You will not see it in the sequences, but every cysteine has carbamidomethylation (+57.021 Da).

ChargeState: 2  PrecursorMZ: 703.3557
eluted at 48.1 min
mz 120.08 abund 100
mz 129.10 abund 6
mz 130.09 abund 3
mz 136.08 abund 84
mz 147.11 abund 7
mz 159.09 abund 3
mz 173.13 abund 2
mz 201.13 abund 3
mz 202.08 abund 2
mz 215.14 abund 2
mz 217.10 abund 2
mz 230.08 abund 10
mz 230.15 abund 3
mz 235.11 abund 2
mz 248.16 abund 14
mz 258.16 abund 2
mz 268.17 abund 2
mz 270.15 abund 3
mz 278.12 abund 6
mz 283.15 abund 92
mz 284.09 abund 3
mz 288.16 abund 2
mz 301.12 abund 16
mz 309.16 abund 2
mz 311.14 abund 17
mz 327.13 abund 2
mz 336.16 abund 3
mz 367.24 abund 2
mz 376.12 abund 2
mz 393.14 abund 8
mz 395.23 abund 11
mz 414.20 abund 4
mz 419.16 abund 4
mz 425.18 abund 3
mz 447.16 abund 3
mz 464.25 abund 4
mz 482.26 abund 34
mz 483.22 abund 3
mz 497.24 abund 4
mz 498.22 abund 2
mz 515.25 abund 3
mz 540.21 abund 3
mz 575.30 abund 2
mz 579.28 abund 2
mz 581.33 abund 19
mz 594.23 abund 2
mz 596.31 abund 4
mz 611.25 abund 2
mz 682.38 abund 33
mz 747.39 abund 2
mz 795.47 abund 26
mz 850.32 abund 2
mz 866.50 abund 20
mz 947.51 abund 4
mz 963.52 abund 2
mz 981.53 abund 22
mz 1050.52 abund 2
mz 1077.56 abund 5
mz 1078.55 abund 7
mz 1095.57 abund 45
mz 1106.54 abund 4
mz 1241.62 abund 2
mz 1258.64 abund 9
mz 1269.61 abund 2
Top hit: FYNDALTVSFTK 0.99
Mods: none; Elemental formula: C66H96N14O20; Theoretical neutral mass: 1404.6925 Da; Precursor error: +3.1 ppm; Backbone bonds with an ion: 11 of 11; Source protein: ubiquitinyl hydrolase 1 (LOC113492721, A0A7E5VD15); Residues: 69-80; Protein's organism: Trichoplusia ni; Observed mass: 1404.697 Da; Residues whose order the peaks leave open: none
Peak annotations:
- imm(F), 120.08
- y1-H2O, 129.10
- y1-NH3, 130.09
- imm(Y), 136.08
- y1, 147.11
- int. TV-CO, 173.13
- int. TV, 201.13
- int. ND-CO, 202.08
- int. LT, 215.14
- int. SF-H2O, 217.10
- int. ND, 230.08
- y2-H2O, 230.15
- int. SF, 235.11
- y2, 248.16
- int. TVS-H2O, 270.15
- int. YN, 278.12
- a2, 283.15
- int. TVS, 288.16
- int. NDA, 301.12
- b2, 311.14
- int. SFT, 336.16
- int. YND, 393.14
- y3, 395.23
- int. NDAL, 414.20
- b3, 425.18
- y4-H2O, 464.25
- y4, 482.26
- b4, 540.21
- y5, 581.33
- b5-NH3, 594.23
- b5, 611.25
- y6, 682.38
- y7, 795.47
- y8, 866.50
- y9-H2O, 963.52
- y9, 981.53
- y10-H2O, 1077.56
- y10-NH3, 1078.55
- y10, 1095.57
- y11-NH3, 1241.62
- y11, 1258.64

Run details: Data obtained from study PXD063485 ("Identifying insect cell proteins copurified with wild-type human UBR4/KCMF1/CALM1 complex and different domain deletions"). This one is from Trichoplusia ni. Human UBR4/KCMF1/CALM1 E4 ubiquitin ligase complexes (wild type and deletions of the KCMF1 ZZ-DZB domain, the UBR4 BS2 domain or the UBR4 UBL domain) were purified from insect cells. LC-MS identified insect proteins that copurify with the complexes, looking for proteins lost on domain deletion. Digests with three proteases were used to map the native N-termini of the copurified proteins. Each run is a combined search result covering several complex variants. Protease used: trypsin. Instrument used: Orbitrap Exploris 480. Fragmentation used: HCD.